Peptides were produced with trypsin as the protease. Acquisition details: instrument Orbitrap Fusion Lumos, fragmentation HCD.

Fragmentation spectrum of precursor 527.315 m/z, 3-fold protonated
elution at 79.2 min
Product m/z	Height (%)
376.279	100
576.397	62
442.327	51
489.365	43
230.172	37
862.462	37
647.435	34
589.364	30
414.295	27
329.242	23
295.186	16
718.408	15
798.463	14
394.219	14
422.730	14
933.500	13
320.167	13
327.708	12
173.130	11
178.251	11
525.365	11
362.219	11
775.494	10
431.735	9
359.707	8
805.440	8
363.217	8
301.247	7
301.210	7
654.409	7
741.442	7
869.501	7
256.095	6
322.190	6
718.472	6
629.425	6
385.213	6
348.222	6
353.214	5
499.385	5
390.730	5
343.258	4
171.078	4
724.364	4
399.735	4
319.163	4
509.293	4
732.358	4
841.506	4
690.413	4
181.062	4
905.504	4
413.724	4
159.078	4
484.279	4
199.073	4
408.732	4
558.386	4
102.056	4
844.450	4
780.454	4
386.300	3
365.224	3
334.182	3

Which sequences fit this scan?
[TMT6plex]-VLM[Oxidation]ESGAASLK[TMT6plex]
ID confidence: 99%
Other possibilities: none in contention

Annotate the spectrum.
imm(E) (102.056); internal AS (159.078); cleaved tag (230.172); a1 (301.247); b1 (329.242); y1 (376.279); b2 (442.327); y2 (489.365); b3-CH4SO (525.365); y3-H2O (558.386); y3 (576.397); b3 (589.364); y4-H2O (629.425); y4 (647.435); b4-CH4SO (654.409); a4 (690.413); b4 (718.408); y5 (718.472); b5-CH4SO (741.442); y6 (775.494); b6-CH4SO (798.463); b5 (805.440); b6-H2O (844.450); b6 (862.462); b7-CH4SO (869.501); a7 (905.504); b7 (933.500)

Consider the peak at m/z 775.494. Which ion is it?
Ion: y6. m/z: 775.494. Corresponds to the last 6 residues (GAASLK), charge 1+.

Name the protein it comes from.
Efflux transporter, RND family, MFP subunit (Dhaf_1550, B8FP75), residues 156 to 166.